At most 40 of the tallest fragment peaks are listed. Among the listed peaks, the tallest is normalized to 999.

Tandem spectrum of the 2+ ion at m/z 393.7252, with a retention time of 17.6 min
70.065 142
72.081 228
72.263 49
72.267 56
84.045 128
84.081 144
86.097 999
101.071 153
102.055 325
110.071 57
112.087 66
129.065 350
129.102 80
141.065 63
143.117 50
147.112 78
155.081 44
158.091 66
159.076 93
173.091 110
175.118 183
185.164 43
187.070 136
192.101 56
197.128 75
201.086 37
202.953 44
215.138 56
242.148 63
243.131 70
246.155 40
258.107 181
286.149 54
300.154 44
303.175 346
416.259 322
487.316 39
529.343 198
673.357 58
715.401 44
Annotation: y1 +R 175.12 | y2 +A 246.16 | y3 +G 303.18 | y4 +I 416.26 | y5 +L 529.34 | y7 +GE 715.40 | b2 +AG 129.07 | b3 +E 258.11 | y1-NH3 158.09 | y3-NH3 286.15 | a2 101.07 | internal GE-CO 159.08 | internal GE 187.07 | internal EL-CO 215.14 | internal IGA 242.15 | internal EL 243.13 | internal GEL 300.15 | imm(E-H2O) 84.05 | imm(L/I) 86.10 | imm(E) 102.06 | imm(R-NH3) 112.09
Interpretation: AGELIGAR
Match probability: 0.99
Alternative assignments: none
Molecular formula: C33H59N11O11; Calculated monoisotopic mass: 785.4396 Da; Explained intensity: 73%; Backbone bonds with an ion: 7 of 7; Measured neutral mass: 785.436 Da

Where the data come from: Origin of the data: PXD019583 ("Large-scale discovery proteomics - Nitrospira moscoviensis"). Organism: Nitrospira moscoviensis. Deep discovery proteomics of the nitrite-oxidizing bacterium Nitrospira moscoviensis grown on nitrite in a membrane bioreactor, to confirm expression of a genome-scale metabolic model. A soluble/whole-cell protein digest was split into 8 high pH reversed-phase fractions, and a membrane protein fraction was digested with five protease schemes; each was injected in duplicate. Sample details: run type: fraction series; strain: M-1; genome: NZ_CP011801.1; material: cells; medium: NOB mineral salts medium with nitrite; setting: membrane bioreactor, steady state; extract: soluble protein fraction, high pH reversed-phase fractionated; fraction: high pH fraction 2. The sample was digested using trypsin. Instrument of acquisition: Q Exactive.